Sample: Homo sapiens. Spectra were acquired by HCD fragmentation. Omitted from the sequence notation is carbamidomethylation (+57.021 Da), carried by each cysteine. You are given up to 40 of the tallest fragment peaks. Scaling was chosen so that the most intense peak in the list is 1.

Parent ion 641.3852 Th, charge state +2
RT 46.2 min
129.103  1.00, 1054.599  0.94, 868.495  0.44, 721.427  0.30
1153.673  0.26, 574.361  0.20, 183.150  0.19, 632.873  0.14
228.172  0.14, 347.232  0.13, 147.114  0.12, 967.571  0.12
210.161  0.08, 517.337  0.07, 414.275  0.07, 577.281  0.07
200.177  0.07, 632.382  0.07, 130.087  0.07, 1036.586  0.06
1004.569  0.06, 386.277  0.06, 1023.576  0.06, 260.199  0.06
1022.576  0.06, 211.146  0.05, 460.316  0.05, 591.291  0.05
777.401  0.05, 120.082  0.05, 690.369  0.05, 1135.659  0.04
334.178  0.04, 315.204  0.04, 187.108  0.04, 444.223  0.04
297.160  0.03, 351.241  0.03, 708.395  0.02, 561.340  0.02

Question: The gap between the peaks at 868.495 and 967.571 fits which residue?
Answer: The spacing of 99.076 matches valine (V), whose residue mass is 99.068.

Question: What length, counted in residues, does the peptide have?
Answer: 12 residues in total.

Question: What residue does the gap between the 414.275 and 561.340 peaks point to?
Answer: The gap comes to 147.065. The residue that fits is phenylalanine (F), residue mass 147.068.

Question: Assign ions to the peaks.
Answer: y1 +K at 147.11 | y2 +I at 260.20 | y3 +S at 347.23 | y4 +L at 460.32 | y5 +G at 517.34 | y6 +G at 574.36 | y7 +F at 721.43 | y8 +F at 868.50 | y9 +V at 967.57 | y10 +S at 1054.60 | y11 +V at 1153.67 | b2 +KV at 228.17 | b3 +S at 315.20 | b4 +V at 414.28 | b5 +F at 561.34 | b10 at 1022.58 | b11 +I at 1135.66 | y1-H2O at 129.10 | y1-NH3 at 130.09 | y10-H2O at 1036.59 | b2-H2O at 210.16 | b2-NH3 at 211.15 | b10-H2O at 1004.57 | a2 at 200.18 | a4 at 386.28 | p-H2O++ at 632.38 | p-NH3++ at 632.87 | VS internal at 187.11 | SVF internal at 334.18 | Imm-F at 120.08 | b10 isotope at 1023.58

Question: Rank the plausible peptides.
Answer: KVSVFFGGLSIK, 99%